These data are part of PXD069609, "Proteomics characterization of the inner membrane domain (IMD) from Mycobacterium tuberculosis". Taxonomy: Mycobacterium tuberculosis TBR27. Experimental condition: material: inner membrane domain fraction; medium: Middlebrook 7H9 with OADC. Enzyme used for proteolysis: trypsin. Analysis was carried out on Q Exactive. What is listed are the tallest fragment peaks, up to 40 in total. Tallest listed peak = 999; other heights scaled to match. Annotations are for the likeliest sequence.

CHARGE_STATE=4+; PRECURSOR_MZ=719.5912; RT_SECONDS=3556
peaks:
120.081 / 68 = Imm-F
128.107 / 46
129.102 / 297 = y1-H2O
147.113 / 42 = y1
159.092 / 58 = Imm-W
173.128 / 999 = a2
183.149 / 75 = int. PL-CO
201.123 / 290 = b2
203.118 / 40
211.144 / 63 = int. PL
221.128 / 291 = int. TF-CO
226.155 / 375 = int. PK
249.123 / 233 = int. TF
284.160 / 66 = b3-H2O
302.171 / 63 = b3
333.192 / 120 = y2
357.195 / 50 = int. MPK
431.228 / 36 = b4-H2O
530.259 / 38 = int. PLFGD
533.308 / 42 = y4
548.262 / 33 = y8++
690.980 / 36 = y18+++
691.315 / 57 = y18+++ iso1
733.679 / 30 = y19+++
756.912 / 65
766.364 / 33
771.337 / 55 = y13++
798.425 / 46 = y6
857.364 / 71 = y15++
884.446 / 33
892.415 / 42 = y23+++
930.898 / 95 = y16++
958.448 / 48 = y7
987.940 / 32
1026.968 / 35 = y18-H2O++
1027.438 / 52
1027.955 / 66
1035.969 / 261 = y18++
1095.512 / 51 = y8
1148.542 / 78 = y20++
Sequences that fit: {"TVTFMPKPLFGDNGSGMHC[Carbamidomethyl]HQSLWK": "firm"}
Elemental formula: C128H191N35O35S3; Error: -1.6 ppm; Explained intensity: 92%; Bonds covered: 14 of 24; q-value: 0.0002; From protein: Glutamine synthetase (glnA1, P9WN39); Protein positions: 259-283; Organism: Mycobacterium tuberculosis; Order not fixed by the main ion series: T1-V2, F4-M5, P8-L9, G11-D12, N13-M17, H20-Q21, S22-L23